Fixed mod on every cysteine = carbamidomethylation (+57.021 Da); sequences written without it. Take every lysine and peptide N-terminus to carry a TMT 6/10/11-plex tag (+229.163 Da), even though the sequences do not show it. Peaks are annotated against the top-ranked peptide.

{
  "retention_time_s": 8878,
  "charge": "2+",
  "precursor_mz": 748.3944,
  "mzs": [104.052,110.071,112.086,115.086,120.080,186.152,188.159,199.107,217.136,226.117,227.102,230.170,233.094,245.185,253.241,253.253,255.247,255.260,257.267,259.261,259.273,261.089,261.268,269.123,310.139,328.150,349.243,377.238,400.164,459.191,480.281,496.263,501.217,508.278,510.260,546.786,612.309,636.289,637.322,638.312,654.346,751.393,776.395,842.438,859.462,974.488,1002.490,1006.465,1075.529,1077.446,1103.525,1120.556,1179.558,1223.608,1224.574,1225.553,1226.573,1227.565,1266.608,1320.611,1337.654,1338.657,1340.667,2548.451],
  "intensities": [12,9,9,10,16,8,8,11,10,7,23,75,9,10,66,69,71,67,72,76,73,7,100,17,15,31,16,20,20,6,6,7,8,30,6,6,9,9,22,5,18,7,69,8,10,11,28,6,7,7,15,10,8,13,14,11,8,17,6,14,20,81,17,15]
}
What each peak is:
mz,ion
245.185,y2 +LL
859.462,y7
377.238,b1 +F
508.278,b2 +M
637.322,b3 +E
510.260,b6^2 +RPE
1120.556,b7 +T
842.438,y7-17
776.395,b4-17
1002.490,b6-17
1103.525,b7-17
349.243,a1
480.281,a2
104.052,imm. M
112.086,imm. R-17
120.080,imm. F
230.170,whole tag
Matches:
  FMERPETMLL (near certain, 98%)
Modifications: only the fixed ones; Molecular formula: C64[13C]4H111N14[15N]O18S2; Precursor error: -2.3 ppm; Intensity explained: 24%; Protein match: Acetyltransferase component of pyruvate dehydrogenase complex (MGAL_10B087080, A0A8B6D7A5); Residues: 492-501; Measured neutral mass: 1494.774 Da

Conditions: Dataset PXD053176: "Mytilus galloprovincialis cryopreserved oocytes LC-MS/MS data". Sample from Mytilus galloprovincialis. Recorded for this sample: material: oocytes; multiplexed conditions: seawater control, DMSO 1.5 M, ethylene glycol 1.5 M, each cryoprotectant with flash freezing or monitored slow freezing; fraction: 5. Proteolysis: trypsin. Data acquired on LTQ Orbitrap Elite.